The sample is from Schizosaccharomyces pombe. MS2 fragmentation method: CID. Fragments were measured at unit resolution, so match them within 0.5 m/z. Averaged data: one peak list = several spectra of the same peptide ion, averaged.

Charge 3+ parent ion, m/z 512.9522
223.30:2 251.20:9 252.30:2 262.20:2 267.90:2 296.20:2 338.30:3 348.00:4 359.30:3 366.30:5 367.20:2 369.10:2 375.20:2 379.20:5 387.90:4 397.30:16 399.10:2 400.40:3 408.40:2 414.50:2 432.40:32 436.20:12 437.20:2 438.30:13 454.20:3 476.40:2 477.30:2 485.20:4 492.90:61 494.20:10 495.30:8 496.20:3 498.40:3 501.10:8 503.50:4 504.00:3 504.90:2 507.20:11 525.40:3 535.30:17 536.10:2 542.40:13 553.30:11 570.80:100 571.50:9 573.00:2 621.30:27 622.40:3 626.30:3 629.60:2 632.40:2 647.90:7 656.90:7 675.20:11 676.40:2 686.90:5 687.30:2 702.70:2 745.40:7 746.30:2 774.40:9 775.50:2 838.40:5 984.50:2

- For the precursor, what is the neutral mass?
  Computed: 1535.835 Da. Method: (m/z − 1.00728) × 3.

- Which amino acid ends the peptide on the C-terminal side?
  Lysine, K.

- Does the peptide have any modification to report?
  Yes, as follows: cyclisation to pyroglutamate on E1.

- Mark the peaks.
  262.20: y2, 296.20: b3, 338.30: y5(2+), 379.20: b4-18, 387.90: y6(2+), 397.30: b4, 436.20: b5-18, 437.20: b5-18+i, 438.30: y12(3+), 454.20: b5, 492.90: y8(2+), 494.20: y4-18, 507.20: precursor-18(3+), 535.30: b6-18, 542.40: y9(2+), 553.30: b6, 570.80: y10(2+), 621.30: y11(2+), 656.90: y12(2+), 675.20: y5, 745.40: b8-18, 746.30: b8-18+i, 774.40: y6, 775.50: y6+i

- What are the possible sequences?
  E[Glu->pyro-Glu]LATGVPIVYHLDK (confidence 0.99)

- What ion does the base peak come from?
  That peak, m/z 570.80, is y10(2+): the last 10 residues (GVPIVYHLDK), charge 2+.

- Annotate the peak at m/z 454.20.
  For m/z 454.20, the assignment is b5: the first 5 residues (ELATG), charge 1+.